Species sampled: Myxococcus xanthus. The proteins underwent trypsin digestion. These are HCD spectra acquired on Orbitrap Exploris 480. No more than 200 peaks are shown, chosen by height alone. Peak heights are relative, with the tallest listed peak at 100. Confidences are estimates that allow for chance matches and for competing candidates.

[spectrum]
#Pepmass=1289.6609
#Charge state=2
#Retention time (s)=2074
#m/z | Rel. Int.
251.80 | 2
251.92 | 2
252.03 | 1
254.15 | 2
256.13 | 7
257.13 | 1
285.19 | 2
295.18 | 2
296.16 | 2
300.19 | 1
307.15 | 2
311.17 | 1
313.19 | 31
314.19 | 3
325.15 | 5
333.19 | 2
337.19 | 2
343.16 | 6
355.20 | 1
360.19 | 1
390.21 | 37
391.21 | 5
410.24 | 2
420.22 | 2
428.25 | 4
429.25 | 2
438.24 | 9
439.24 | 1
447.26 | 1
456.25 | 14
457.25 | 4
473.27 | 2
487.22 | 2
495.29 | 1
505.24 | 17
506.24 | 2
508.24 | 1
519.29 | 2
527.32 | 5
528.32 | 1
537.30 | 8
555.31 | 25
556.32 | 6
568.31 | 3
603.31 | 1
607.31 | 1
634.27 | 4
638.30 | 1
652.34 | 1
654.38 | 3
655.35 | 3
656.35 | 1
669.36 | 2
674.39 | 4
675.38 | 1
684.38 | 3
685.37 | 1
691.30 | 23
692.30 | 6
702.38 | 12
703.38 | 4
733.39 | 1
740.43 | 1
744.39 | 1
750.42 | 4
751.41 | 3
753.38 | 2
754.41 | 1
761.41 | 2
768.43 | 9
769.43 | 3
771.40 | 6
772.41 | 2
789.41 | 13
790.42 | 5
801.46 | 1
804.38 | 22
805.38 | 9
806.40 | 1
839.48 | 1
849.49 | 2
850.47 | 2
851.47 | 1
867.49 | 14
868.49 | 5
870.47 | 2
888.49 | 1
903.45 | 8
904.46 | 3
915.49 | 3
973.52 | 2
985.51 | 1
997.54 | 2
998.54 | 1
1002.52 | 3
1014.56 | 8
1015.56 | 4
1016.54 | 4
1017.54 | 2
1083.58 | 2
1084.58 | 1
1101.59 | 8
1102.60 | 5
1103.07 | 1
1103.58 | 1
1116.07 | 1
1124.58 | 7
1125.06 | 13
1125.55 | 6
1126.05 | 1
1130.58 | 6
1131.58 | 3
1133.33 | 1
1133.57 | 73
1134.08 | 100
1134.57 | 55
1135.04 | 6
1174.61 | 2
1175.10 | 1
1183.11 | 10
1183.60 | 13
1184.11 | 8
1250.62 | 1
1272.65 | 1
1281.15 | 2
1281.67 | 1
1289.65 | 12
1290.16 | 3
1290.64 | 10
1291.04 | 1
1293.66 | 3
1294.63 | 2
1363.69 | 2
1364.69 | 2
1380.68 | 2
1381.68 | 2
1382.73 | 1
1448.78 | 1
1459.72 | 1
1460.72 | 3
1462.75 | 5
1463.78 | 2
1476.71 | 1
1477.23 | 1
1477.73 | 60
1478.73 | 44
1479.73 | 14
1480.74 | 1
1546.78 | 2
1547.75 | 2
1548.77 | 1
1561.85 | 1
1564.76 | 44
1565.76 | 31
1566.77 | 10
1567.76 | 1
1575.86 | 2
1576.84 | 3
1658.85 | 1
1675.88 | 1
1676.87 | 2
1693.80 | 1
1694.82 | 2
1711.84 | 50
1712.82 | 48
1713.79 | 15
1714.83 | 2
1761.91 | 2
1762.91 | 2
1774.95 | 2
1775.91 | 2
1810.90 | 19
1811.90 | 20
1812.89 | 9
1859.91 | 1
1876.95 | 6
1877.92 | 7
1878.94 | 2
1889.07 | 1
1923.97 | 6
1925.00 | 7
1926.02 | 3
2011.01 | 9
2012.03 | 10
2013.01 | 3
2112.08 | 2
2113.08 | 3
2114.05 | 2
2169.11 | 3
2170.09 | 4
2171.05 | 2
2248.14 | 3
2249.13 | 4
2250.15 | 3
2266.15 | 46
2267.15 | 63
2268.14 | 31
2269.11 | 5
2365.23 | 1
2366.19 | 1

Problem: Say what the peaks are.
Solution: y3 at 333.19, y4 at 390.21, y5 at 505.24, y6 at 634.27, y7 at 691.30, y8 at 804.38, y9 at 903.45, y10 at 1016.54, y11 at 1130.58, y12 at 1293.66, y13 at 1380.68, y14 at 1477.73, y15 at 1564.76, y16 at 1711.84, y17 at 1810.90, y18 at 1923.97, y19 at 2011.01, y20 at 2112.08, y21 at 2169.11, y22 at 2266.15, y22++ at 1133.57, y23 at 2365.23, y23++ at 1183.11, b3 at 313.19, b4 at 410.24, b6 at 568.31, b7 at 655.35, b8 at 768.43, b9 at 867.49, b10 at 1014.56, b11 at 1101.59, b16 at 1675.88, b17 at 1774.95, y5-H2O at 487.22, y14-H2O at 1459.72, y14-NH3 at 1460.72, y15-NH3 at 1547.75, y16-H2O at 1693.80, y16-NH3 at 1694.82, y22-H2O at 2248.14, y22-H2O++ at 1124.58, y22-NH3++ at 1125.06, y23-NH3++ at 1174.61, b3-H2O at 295.18, b3-NH3 at 296.16, b7-NH3 at 638.30, b8-H2O at 750.42, b8-NH3 at 751.41, b9-H2O at 849.49, b9-NH3 at 850.47, b10-NH3 at 997.54, b11-H2O at 1083.58, b16-NH3 at 1658.85, a3 at 285.19, a8 at 740.43, parent-NH3++ at 1281.15, int VPG at 254.15, int PGT at 256.13, int SLV at 300.19, int PGTS at 343.16, int VPGT at 355.20, int SLVF at 447.26, int PGTSL at 456.25, int PGTSLV at 555.31, int PGT isotope at 257.13, b3 isotope at 314.19, y4 isotope at 391.21, int PGTSL isotope at 457.25, y5 isotope at 506.24, int PGTSLV isotope at 556.32, b7 isotope at 656.35, y7 isotope at 692.30, b8 isotope at 769.43, y8 isotope at 805.38, y8 2nd isotope at 806.40, b9-NH3 isotope at 851.47, b9 isotope at 868.49, b10-NH3 isotope at 998.54, b10 isotope at 1015.56, y10 isotope at 1017.54, b11-H2O isotope at 1084.58, b11 isotope at 1102.60, y11 isotope at 1131.58, y22++ isotope at 1134.08, y23-NH3++ isotope at 1175.10, y23++ isotope at 1183.60, y23++ 2nd isotope at 1184.11, y13 isotope at 1381.68, y14 isotope at 1478.73, y14 2nd isotope at 1479.73, y14 3rd isotope at 1480.74, y15 isotope at 1565.76, y15 2nd isotope at 1566.77, y15 3rd isotope at 1567.76, b16 isotope at 1676.87, y17 isotope at 1811.90, y17 2nd isotope at 1812.89, y20 isotope at 2113.08, y22-H2O isotope at 2249.13, y22-H2O 2nd isotope at 2250.15, y22 isotope at 2267.15, y22 2nd isotope at 2268.14

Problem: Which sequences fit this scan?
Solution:
  NVVPGTSLVFSPSYNLVLGEN(deam)GTGR [firm]

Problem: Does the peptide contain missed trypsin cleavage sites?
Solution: No missed cleavages.

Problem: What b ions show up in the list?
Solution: b3, b4, b6, b7, b8, b9, b10, b11, b16 and b17.

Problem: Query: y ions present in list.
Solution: y3, y4, y5, y6, y7, y8, y9, y10, y11, y12, y13, y14, y15, y16, y17, y18, y19, y20, y21, y22 and y23.